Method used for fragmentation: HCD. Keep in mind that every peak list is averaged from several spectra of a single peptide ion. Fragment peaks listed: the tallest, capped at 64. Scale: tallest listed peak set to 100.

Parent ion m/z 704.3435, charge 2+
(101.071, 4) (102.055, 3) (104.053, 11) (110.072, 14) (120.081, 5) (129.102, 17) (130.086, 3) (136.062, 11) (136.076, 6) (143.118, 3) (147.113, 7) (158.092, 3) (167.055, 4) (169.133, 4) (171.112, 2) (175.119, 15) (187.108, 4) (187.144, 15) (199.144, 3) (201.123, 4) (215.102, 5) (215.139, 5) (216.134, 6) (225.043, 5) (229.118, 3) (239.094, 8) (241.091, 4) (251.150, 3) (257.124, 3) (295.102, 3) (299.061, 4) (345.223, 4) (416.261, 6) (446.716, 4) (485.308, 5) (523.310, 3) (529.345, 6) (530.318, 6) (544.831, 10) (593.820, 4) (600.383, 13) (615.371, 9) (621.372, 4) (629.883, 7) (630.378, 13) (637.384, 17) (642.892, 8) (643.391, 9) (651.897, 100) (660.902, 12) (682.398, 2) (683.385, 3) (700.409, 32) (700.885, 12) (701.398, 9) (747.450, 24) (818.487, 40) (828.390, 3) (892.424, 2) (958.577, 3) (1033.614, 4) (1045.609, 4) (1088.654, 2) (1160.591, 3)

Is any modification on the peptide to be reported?
Yes, this peptide carries phosphorylation on T1 and phosphorylation on S3.

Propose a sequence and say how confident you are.
T(ph)LS(ph)KAFALAGLR - near certain, 99%

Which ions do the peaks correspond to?
y1+ at 175.119, y3+ at 345.223, y4+ at 416.261, y5+ at 529.345, y6+ at 600.383, y7+ at 747.450, y8+ at 818.487, b2+ at 295.102, y1-NH3+ at 158.092, F immonium at 120.081

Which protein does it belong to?
Histidinol-phosphate aminotransferase (hisC, P06986), residues 211 to 222.

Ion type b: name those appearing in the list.
b2.

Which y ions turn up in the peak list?
y1, y3, y4, y5, y6, y7 and y8.